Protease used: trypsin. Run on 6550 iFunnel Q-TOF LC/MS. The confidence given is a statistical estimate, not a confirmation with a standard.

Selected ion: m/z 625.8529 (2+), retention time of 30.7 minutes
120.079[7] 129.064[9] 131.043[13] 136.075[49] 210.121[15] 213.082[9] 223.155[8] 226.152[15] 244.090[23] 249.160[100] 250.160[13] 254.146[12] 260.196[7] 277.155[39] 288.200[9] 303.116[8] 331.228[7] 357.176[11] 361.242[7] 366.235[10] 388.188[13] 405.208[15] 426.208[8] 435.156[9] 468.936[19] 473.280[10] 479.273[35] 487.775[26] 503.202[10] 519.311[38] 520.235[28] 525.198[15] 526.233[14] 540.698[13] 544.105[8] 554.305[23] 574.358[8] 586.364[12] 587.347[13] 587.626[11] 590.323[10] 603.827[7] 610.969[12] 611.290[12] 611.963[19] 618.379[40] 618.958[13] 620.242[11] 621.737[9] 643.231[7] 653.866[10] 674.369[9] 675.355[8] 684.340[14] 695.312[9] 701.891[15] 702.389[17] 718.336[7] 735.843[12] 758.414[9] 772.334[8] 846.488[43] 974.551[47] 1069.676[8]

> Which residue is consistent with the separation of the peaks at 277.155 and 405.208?
The separation is 128.053, consistent with glutamine (Q) at residue mass 128.059.

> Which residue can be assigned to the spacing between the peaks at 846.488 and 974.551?
The gap amounts to 128.063; the matching residue is glutamine (Q) at residue mass 128.059.

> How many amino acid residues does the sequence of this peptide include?
Number of residues: 11.

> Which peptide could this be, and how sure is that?
YIQDIVASTLK
Conf.: 0.99

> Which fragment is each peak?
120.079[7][none] 129.064[9][none] 131.043[13][none] 136.075[49][Y immonium] 210.121[15][none] 213.082[9][none] 223.155[8][none] 226.152[15][none] 244.090[23][int(QD)] 249.160[100][a(2)] 250.160[13][none] 254.146[12][none] 260.196[7][y(2)] 277.155[39][b(2)] 288.200[9][none] 303.116[8][none] 331.228[7][none] 357.176[11][int(IQD)] 361.242[7][y(3)] 366.235[10][y(7)^2+] 388.188[13][b(3)-17] 405.208[15][b(3)] 426.208[8][none] 435.156[9][none] 468.936[19][none] 473.280[10][none] 479.273[35][y(9)-17^2+] 487.775[26][y(9)^2+] 503.202[10][b(4)-17] 519.311[38][y(5)] 520.235[28][b(4)] 525.198[15][none] 526.233[14][none] 540.698[13][none] 544.105[8][none] 554.305[23][none] 574.358[8][none] 586.364[12][none] 587.347[13][none] 587.626[11][none] 590.323[10][none] 603.827[7][none] 610.969[12][none] 611.290[12][none] 611.963[19][none] 618.379[40][y(6)] 618.958[13][none] 620.242[11][none] 621.737[9][none] 643.231[7][none] 653.866[10][none] 674.369[9][none] 675.355[8][none] 684.340[14][none] 695.312[9][none] 701.891[15][none] 702.389[17][none] 718.336[7][none] 735.843[12][none] 758.414[9][none] 772.334[8][none] 846.488[43][y(8)] 974.551[47][y(9)] 1069.676[8][none]

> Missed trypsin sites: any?
No missed cleavages.

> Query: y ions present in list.
y2, y3, y5, y6, y7, y8 and y9.